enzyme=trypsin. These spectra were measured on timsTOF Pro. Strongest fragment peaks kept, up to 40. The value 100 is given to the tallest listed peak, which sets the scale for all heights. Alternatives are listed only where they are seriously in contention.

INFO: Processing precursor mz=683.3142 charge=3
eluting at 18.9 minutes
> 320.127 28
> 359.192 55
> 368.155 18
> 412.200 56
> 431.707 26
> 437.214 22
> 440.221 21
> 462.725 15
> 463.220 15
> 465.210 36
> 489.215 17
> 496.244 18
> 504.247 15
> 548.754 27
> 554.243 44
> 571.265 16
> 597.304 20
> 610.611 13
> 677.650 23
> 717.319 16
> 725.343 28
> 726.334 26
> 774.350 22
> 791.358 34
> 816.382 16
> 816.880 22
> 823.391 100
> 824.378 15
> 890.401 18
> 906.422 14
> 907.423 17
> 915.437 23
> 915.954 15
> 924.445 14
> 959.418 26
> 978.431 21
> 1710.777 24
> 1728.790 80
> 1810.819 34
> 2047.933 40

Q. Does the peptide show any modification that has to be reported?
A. Modifications to report: none.

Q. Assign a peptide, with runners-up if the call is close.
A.
#1 SMTPHQHASFTPETHPDK, 0.99

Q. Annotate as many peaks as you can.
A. y7+ 823.391, y15+ 1728.790, y7++ 412.200, y3+ 359.192, b5+ 554.243, parent+ 2047.933, int PETH 465.210, b3+ 320.127, b9-H2O+ 959.418, y6+ 726.334, y15-H2O+ 1710.777, y16++ 915.437, parent-NH3+++ 677.650, y14++ isotope 816.880, y5+ 597.304, int ETH 368.155, b8+ 890.401, y4+ 496.244, y8-NH3+ 907.423, b9++ 489.215, y14++ 816.382, y10-NH3++ 571.265, b13-H2O++ 717.319, y8++ 462.725, y8+ 924.445, y8-H2O+ 906.422

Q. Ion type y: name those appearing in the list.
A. y3, y4, y5, y6, y7, y8, y14, y15 and y16.

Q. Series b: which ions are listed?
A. b3, b5, b8 and b9.